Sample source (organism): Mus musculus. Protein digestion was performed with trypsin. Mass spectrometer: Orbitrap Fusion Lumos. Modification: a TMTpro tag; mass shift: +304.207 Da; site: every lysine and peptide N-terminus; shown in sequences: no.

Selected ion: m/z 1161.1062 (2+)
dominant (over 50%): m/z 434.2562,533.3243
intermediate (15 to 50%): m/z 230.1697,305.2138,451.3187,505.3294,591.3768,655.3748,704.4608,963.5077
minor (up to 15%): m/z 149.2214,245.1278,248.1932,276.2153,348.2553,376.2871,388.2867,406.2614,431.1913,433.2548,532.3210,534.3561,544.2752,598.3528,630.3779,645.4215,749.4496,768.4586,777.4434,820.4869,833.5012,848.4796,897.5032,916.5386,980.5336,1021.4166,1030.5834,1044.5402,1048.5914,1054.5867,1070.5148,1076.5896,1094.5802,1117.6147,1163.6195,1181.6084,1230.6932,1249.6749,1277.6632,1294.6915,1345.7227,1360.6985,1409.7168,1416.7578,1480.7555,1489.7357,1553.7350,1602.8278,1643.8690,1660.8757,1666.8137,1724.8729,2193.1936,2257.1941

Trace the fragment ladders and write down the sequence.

For precursor m/z 1161.1062 and charge 2+: neutral mass 2320.198 Da.

The y ladder begins at 19.018 (water plus a proton) and is read from the C-terminus:
y1 451.3187: +432.3009 = K(+304.21)
y2 598.3528: +147.0341 = M(+15.99)
y3 655.3748: +57.0220 = G
y4 768.4586: +113.0838 = L/I
y5 897.5032: +129.0446 = E
y6 1044.5402: +147.0370 = M(+15.99)
Delta mass, final y ion to intact peptide (MH+): 1276.66 = a gap that this step does not resolve

b ions in order from the N-terminus, measured from a proton (1.007):
b1 434.2562: +433.2489 = E with the terminal +304.21
b2 533.3243: +99.0681 = V
b3 630.3779: +97.0536 = P
b4 777.4434: +147.0655 = F
b5 848.4796: +71.0362 = A
b6 963.5077: +115.0281 = D
b7 1076.5896: +113.0819 = L/I
b8 1163.6195: +87.0299 = S
b9 1277.6632: +114.0437 = N
b11 1553.7350: +276.0718 = perhaps E + M(+15.99) (order unknown)
b12 1666.8137: +113.0787 = L/I
Gap from the last b ion to MH+ - H2O: 636.38 = a gap that this step does not resolve

The peptide in the match is EVPFADLSNM(+15.99)EIGM(+15.99)K, at 2320.194 Da by calculation. The steps do not tell L from I, so the letters chosen there are not shown by the ladders.

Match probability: 0.99
Fragment matches:
int PF	245.1278
whole tag	305.2138
a1+	406.2614
int PFAD	431.1913
b1+	434.2562
y1+	451.3187
a2+	505.3294
b2+	533.3243
y2-CH4SO+	534.3561
int PFADL	544.2752
y3-CH4SO+	591.3768
y2+	598.3528
b3+	630.3779
y3+	655.3748
y4-CH4SO+	704.4608
a4+	749.4496
y4+	768.4586
b4+	777.4434
a5+	820.4869
y5-CH4SO+	833.5012
b5+	848.4796
y5+	897.5032
b6+	963.5077
y6-CH4SO+	980.5336
y6+	1044.5402
a7+	1048.5914
b7+	1076.5896
y7-CH4SO+	1094.5802
b8+	1163.6195
y8-CH4SO+	1181.6084
a9+	1249.6749
b9+	1277.6632
y9-CH4SO+	1294.6915
b10-CH4SO+	1360.6985
y10-CH4SO+	1409.7168
y11-CH4SO+	1480.7555
b11-CH4SO+	1489.7357
b11+	1553.7350
b12-CH4SO+	1602.8278
b12+	1666.8137
y13-CH4SO+	1724.8729